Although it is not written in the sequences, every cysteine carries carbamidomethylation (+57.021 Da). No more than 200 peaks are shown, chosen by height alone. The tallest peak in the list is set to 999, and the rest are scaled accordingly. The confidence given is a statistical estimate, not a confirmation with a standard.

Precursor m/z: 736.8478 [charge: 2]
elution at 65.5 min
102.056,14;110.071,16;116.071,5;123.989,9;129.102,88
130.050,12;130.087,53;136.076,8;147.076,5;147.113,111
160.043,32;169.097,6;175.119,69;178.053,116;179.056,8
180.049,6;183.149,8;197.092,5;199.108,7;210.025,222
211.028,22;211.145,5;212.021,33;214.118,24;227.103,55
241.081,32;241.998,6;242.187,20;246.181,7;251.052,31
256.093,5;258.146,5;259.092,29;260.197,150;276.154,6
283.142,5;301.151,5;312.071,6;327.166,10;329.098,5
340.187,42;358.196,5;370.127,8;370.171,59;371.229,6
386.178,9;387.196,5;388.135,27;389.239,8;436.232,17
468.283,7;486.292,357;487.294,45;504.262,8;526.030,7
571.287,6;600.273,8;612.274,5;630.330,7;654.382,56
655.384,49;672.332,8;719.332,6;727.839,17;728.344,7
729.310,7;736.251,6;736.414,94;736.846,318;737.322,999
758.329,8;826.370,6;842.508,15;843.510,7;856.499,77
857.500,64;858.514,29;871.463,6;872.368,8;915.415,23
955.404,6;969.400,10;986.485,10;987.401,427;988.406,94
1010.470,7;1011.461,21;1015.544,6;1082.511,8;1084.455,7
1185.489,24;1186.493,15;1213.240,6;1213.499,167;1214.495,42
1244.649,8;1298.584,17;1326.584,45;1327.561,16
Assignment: (ac)-SEEVDRNDPELK [99%]
PTMs: acetylation on the N-terminus | Calculated monoisotopic mass: 1471.6791 Da | Matched intensity: 49% | Backbone bonds with an ion: 11 of 11 | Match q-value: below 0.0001 | Stretches of unproven order: none
Fragment matches: 987.401 b8, 486.292 y4, 736.846 prec++, 1213.499 b10, 260.197 y2, 147.113 y1, 988.406 b8 isotope, 129.102 y1-H2O, 227.103 int PE, 130.087 y1-NH3, 1326.584 b11, 487.294 y4 isotope, 340.187 int PEL, 1214.495 b10 isotope, 241.081 b2-H2O, 259.092 b2, 388.135 b3, 242.187 y2-H2O, 436.232 y7++, 1298.584 a11, 727.839 prec-H2O++, 102.056 a1, 130.050 b1, 986.485 y8, 386.178 int DRN, 389.239 y3, 370.127 b3-H2O, 872.368 b7, 758.329 b6, 199.108 int PE-CO, 728.344 prec-H2O++ isotope, 1084.455 b9, 468.283 y4-H2O, 371.229 y3-H2O, 871.463 y7

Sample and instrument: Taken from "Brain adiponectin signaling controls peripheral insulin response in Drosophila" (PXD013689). The biological material was derived from Drosophila melanogaster. Experimental condition: material: whole larvae lysate; extract: anti-Myc immunoprecipitation. The digestion used trypsin. The mass spectrometer used for acquisition was Q Exactive.